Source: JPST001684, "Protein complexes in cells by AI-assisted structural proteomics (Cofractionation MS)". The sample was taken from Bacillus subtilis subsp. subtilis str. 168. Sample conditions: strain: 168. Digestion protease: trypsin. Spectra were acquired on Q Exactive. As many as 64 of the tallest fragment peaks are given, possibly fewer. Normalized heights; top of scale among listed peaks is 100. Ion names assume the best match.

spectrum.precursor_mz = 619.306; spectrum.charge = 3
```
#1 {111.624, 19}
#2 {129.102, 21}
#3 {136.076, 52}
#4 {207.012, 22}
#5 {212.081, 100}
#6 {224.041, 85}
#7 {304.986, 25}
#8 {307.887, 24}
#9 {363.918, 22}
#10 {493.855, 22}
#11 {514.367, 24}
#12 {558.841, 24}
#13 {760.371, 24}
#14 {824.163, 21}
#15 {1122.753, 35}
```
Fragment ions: 129.10 (y1-H2O) | 136.08 (Y immonium)
Proposed peptide: KEAVSKGYSDSPSSASQK
ID confidence: 0.60
Lower-ranked matches: none in contention